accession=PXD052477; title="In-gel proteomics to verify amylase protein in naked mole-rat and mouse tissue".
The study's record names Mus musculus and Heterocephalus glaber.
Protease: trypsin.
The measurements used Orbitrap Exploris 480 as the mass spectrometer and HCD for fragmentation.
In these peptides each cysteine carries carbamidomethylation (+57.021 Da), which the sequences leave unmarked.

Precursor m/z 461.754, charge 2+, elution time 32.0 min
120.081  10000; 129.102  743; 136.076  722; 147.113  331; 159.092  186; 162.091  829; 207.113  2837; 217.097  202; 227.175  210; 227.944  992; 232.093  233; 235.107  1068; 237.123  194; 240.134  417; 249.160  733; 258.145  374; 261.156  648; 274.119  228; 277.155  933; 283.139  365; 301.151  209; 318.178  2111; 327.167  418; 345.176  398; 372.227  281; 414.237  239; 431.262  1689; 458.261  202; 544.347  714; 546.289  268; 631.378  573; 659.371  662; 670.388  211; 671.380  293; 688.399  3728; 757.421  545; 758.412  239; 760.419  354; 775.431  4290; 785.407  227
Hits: {"FSGSLIGNK": 0.99}
Modifications: none | Chemical formula: C41H67N11O13 | Cleavages seen: 8 of 8 | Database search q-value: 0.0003 | Stretches of unproven order: none
Fragment assignments:
120.08	imm. F
129.10	y1-H2O
147.11	y1
207.11	a2
217.10	b2-H2O
227.18	LI internal
232.09	SGS internal
235.11	b2
240.13	GSL-H2O internal
258.15	GSL internal
261.16	y2
274.12	b3-H2O
301.15	y3-NH3
318.18	y3
345.18	SGSL internal
414.24	y4-NH3
431.26	y4
544.35	y5
631.38	y6
670.39	y7-H2O
688.40	y7
757.42	y8-H2O
758.41	y8-NH3
775.43	y8